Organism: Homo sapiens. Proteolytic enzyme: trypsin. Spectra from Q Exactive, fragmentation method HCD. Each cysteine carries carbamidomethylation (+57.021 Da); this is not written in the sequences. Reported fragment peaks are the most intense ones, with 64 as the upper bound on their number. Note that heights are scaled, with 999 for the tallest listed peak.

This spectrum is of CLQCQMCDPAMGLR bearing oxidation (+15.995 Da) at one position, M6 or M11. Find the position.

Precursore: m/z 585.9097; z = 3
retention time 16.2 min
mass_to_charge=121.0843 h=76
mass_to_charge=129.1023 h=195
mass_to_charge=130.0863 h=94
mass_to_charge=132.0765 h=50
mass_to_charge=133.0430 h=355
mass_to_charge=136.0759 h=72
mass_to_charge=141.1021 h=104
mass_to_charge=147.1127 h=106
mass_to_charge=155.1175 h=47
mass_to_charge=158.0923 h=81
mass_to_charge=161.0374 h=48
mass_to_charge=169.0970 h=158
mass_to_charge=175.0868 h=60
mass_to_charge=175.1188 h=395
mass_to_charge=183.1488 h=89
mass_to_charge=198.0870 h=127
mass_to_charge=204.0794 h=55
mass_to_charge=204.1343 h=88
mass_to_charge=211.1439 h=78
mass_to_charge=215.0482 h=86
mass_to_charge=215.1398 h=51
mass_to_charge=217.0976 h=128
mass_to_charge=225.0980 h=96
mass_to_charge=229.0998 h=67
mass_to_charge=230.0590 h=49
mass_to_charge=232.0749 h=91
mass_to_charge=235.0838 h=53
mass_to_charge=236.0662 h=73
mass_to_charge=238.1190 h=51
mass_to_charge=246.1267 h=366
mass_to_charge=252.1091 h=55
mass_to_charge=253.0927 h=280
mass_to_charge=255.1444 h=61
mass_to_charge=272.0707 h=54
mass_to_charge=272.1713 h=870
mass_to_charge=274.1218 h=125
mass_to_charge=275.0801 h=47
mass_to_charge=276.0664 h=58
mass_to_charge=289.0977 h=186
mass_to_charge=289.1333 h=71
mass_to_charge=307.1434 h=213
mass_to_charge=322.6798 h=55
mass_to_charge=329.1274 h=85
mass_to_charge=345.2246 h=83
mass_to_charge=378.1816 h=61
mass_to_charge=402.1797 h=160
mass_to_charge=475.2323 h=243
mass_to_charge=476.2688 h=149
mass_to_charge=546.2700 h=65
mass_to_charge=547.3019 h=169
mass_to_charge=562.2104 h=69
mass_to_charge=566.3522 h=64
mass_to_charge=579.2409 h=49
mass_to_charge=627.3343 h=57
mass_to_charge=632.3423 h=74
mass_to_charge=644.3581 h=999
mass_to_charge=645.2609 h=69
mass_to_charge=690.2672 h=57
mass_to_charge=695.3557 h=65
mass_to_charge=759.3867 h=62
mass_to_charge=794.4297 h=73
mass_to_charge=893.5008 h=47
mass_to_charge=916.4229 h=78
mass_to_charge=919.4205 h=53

The site that agrees with y4 at 476.2688, y5 at 547.3019 and y6 at 644.3581 is M6 and not M11. Site = M6; peptide = CLQCQM[Oxidation]CDPAMGLR.

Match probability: 99%
Peak identities: 133.0430 -> a1; 158.0923 -> y1-17; 175.1188 -> y1; 246.1267 -> a2; 274.1218 -> b2; 322.6798 -> y6^2; 345.2246 -> y3; 402.1797 -> b3; 476.2688 -> y4; 547.3019 -> y5; 562.2104 -> b4; 627.3343 -> y6-17; 644.3581 -> y6; 690.2672 -> b5; 759.3867 -> y7; 919.4205 -> y8